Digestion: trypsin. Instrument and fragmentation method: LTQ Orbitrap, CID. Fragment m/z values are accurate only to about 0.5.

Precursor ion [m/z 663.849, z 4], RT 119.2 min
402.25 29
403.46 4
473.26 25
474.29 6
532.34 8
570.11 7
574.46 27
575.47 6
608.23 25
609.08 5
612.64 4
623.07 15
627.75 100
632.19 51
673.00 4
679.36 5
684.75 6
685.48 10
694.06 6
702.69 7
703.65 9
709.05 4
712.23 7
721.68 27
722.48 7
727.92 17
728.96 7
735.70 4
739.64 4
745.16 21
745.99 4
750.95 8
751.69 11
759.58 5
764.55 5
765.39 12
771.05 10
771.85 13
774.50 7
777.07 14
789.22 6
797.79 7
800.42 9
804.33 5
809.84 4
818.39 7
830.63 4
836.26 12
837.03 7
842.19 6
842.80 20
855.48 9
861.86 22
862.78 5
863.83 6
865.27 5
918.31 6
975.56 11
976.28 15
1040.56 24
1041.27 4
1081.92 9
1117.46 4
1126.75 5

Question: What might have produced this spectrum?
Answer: AGPVQVLVVKDDHSFELDETALNR (confidence 99%)

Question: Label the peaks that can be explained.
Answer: 402.25 (y(3)+), 473.26 (y(4)+), 474.29 (y(4)+ iso1), 574.46 (y(5)+), 575.47 (y(5)+ iso1), 685.48 (y(6)-H2O+), 703.65 (y(6)+), 764.55 (b(8)+), 777.07 (y(20)+++), 800.42 (y(7)-H2O+), 818.39 (y(7)+), 861.86 (b(16)++), 975.56 (b(18)++)

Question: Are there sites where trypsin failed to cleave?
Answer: The enzyme failed to cut after K10, giving a count of 1.